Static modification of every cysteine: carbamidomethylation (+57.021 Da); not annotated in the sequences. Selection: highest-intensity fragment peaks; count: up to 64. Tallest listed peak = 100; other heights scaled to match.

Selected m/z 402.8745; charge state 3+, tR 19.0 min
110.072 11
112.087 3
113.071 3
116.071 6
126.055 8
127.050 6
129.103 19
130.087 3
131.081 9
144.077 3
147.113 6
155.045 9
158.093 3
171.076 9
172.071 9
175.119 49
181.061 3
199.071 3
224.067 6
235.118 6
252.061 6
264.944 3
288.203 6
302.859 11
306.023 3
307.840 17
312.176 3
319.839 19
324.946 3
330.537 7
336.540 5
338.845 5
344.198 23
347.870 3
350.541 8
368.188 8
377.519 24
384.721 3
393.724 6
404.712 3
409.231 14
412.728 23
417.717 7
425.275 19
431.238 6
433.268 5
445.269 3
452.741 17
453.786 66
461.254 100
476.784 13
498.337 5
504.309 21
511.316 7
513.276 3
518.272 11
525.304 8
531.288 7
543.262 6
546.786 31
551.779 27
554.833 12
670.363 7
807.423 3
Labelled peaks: 461.25: y7++, 175.12: y1, 546.79: y9++, 412.73: y6++, 344.20: y5++, 307.84: y7+++, 452.74: y7-NH3++, 110.07: Imm-H, 518.27: y8++, 172.07: b2, 155.05: b2-NH3, 531.29: y4, 670.36: y5-NH3, 235.12: PH internal, 288.20: y2, 144.08: a2, 158.09: y1-NH3, 112.09: Imm-R-NH3, 513.28: y4-H2O, 807.42: y6-NH3
First choice: NGNPHRENLR (99%)
Mods: none | Molecular formula: C48H79N21O16 | Error: +0.3 ppm | Matched intensity: 45% | Bonds covered: 8 of 9 | Taxon: Homo sapiens

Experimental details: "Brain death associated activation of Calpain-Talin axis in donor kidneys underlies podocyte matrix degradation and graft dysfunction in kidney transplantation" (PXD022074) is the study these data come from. The sample comes from Homo sapiens. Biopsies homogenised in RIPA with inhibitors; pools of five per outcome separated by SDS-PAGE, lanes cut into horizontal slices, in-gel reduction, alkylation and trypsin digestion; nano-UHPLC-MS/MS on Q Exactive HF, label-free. Conditions of this sample: run type: fraction series; material: kidney cortex biopsy, pooled; fraction: gel slice 23. Digest: trypsin. These spectra were measured on Q Exactive HF.